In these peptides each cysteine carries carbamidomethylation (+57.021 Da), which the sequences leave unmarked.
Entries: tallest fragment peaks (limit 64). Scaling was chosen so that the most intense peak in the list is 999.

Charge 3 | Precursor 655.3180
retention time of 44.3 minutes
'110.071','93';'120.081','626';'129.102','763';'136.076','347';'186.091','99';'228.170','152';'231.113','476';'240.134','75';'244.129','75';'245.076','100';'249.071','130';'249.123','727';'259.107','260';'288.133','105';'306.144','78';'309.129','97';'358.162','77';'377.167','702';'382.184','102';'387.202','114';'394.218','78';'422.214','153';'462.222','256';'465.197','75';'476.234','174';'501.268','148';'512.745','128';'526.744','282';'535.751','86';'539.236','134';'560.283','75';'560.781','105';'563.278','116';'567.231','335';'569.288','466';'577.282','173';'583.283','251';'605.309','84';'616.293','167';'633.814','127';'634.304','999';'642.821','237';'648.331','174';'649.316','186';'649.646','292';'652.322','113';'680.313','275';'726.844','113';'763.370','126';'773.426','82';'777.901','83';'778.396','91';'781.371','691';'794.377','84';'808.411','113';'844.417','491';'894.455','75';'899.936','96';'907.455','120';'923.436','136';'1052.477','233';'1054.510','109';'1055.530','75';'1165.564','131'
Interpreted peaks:
  110.07 immonium H
  120.08 immonium F
  228.17 int. VK
  244.13 int. KD
  245.08 int. DE
  249.07 y2
  249.12 a2
  259.11 b2-H2O
  306.14 a3
  309.13 int. GGGH
  358.16 int. DEL
  377.17 y3
  382.18 y7-H2O 2+
  462.22 b9-H2O 2+
  476.23 y4
  526.74 b10-H2O 2+
  535.75 b10 2+
  563.28 y16 3+
  567.23 b6-H2O
  577.28 y5
  583.28 b11-H2O 2+
  616.29 y6-H2O
  633.81 y11 2+
  634.30 y6
  649.32 precursor-H2O 3+
  649.65 precursor-NH3 3+
  680.31 b7-H2O
  778.40 y14-H2O 2+
  781.37 y7
  808.41 b8-H2O
  844.42 y16 2+
  894.46 y8
  923.44 b9-H2O
  1052.48 b10-H2O
  1165.56 b11-H2O
Putative IDs:
#1 EFGGGHIKDELFGTVKDD: 99%
Modifications: none; Mass error: -0.1 ppm; Protein: Twinfilin-2 (TWF2, Q6IBS0); Neutral mass: 1962.932 Da; Order not fixed by the main ion series: E1-F2, G3-I7, K8-E10

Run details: Taxonomy: Homo sapiens. Tandem mass spectra were obtained by HCD.